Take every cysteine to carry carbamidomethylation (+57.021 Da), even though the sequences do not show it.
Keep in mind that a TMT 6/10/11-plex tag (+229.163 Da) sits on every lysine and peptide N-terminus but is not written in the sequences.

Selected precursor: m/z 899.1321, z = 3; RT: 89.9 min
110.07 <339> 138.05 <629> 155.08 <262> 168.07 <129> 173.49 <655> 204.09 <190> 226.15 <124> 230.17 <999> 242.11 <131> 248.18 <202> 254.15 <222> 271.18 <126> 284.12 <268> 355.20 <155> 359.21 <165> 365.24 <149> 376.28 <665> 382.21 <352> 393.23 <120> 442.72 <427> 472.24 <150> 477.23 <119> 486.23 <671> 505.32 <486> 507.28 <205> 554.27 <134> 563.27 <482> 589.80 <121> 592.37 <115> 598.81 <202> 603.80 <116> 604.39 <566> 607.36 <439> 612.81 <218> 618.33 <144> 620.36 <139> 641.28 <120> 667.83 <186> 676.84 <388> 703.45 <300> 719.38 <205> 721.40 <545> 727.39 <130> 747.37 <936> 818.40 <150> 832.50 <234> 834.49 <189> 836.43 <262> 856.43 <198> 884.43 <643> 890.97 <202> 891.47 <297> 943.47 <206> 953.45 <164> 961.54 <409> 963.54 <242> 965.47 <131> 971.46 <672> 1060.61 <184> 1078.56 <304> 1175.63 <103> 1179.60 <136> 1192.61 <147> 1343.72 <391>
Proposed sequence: ETGTEHSPGVQPADVEEVVEK [firm, 99%]
Calculated mass: 2694.3754 Da
Mass error: -0.3 ppm
Explained intensity: 66%
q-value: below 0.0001
From protein: Mth938 domain-containing protein (AAMDC, A0A4X1U924)
Position in protein: 47-67
Organism: Sus scrofa
Observed mass: 2694.374 Da
Residues whose order the peaks leave open: T2-T4, P8-G9, P12-A13
Annotated peaks: y(1)+ 376.28 | y(2)+ 505.32 | y(3)+ 604.39 | y(4)+ 703.45 | y(5)+ 832.50 | y(6)+ 961.54 | y(7)+ 1060.61 | y(8)+ 1175.63 | y(10)+ 1343.72 | b(1)+ 359.21 | b(4)+ 618.33 | b(5)+ 747.37 | b(6)+ 884.43 | b(6)++ 442.72 | b(7)+ 971.46 | b(7)++ 486.23 | b(9)++ 563.27 | b(10)++ 612.81 | b(11)++ 676.84 | b(14)++ 818.40 | y(11)-H2O++ 727.39 | b(7)-H2O+ 953.45 | b(7)-H2O++ 477.23 | b(9)-H2O++ 554.27 | b(10)-H2O++ 603.80 | b(11)-H2O++ 667.83 | a(5)+ 719.38 | a(6)+ 856.43 | a(7)+ 943.47 | int. PG 155.08 | int. SPG 242.11 | int. PGV 254.15 | int. PAD 284.12 | int. PGVQ 382.21 | int. PADVEE 641.28 | imm(H) 110.07 | whole tag 230.17

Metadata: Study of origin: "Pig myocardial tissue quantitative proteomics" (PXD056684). The material is from Sus scrofa domesticus. Experimental condition: strain: Large White; material: myocardial tissue. The digestion used trypsin. Instrument used: Orbitrap Fusion. Fragmentation used: HCD.